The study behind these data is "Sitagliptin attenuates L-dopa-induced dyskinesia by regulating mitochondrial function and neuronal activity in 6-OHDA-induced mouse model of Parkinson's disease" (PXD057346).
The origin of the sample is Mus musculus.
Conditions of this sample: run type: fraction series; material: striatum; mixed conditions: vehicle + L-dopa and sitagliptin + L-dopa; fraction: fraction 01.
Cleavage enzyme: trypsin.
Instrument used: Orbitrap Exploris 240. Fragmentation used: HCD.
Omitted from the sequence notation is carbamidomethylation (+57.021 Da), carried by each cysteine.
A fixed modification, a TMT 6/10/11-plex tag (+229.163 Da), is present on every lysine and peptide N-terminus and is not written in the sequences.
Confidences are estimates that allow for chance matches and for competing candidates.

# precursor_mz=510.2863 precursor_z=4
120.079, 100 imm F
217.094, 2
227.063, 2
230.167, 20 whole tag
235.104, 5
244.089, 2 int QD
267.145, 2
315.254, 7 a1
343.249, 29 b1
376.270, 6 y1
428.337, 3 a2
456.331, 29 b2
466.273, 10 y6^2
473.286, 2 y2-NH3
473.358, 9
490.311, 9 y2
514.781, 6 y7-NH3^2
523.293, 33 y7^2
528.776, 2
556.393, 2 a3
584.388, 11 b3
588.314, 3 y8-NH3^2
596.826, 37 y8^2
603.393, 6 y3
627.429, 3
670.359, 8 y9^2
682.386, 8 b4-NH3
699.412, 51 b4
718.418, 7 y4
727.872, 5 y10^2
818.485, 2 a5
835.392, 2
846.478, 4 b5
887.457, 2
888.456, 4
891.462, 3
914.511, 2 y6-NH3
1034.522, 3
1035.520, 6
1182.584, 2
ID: LLQDFFNGRDLNK
How sure: 0.99
Modified residues: only the fixed ones
Calculated mass: 2037.1413 Da
Precursor error: -12.4 ppm
Explained intensity: 89%
Bonds covered: 11 of 12
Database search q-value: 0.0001
Precursor neutral mass: 2037.116 Da
Order not fixed by the main ion series: G8-R9